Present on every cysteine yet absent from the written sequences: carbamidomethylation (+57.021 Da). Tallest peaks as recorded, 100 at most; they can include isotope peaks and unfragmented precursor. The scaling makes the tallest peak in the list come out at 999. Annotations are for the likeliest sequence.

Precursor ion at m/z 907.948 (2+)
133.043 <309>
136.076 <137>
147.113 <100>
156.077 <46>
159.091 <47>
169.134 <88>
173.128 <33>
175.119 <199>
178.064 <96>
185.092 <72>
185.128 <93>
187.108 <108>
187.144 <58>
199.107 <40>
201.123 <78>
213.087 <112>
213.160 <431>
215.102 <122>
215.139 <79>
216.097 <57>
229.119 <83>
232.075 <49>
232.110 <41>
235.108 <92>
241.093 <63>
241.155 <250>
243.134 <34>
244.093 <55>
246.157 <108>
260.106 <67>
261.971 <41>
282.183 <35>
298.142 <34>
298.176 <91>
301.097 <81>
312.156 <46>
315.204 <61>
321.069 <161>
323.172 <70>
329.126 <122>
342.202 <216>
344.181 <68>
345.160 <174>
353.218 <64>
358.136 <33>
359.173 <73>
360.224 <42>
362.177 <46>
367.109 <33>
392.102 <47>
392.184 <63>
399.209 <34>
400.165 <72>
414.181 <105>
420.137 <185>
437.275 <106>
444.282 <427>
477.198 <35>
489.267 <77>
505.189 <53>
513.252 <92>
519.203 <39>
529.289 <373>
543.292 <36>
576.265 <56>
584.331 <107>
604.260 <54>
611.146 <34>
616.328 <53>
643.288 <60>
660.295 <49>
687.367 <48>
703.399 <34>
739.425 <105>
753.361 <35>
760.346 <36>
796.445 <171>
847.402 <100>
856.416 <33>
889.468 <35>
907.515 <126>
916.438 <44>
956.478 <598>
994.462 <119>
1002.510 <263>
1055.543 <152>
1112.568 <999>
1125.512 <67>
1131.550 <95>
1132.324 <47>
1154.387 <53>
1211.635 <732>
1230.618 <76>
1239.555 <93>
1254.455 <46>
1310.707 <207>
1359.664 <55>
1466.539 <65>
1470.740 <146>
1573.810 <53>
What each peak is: 133.043 = immonium C(cam) | 159.091 = immonium W | 175.119 = y_1 | 185.128 = b_2 | 246.157 = y_2 | 345.160 = b_3 | 359.173 = CVV internal | 414.181 = VCGP internal | 420.137 = CCV internal | 477.198 = a_4 | 505.189 = b_4 | 519.203 = CCVV internal | 529.289 = y_4 | 576.265 = a_5 | 604.260 = b_5 | 739.425 = y_6 | 760.346 = b_7 | 796.445 = y_7 | 956.478 = y_8 | 1055.543 = y_9 | 1112.568 = y_10 | 1211.635 = y_11 | 1310.707 = y_12 | 1470.740 = y_13
First choice: LACCVVGVCGPLPWAR - 0.99
Formula: C79H127N23O20S3
Monoisotopic mass: 1813.8790 Da
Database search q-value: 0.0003
Neutral mass: 1813.881 Da

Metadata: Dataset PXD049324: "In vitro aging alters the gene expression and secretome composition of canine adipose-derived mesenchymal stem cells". The biological source of the sample is Canis lupus familiaris. Sample details: strain: adipose-derived mesenchymal stem cells; material: secretome (conditioned culture medium); health: healthy donor; medium: serum-free DMEM low glucose, 48 h; extract: TCA/deoxycholate protein precipitation, trypsin digest. Proteolytic enzyme: trypsin. Measurements were performed with Q Exactive Plus as the instrument.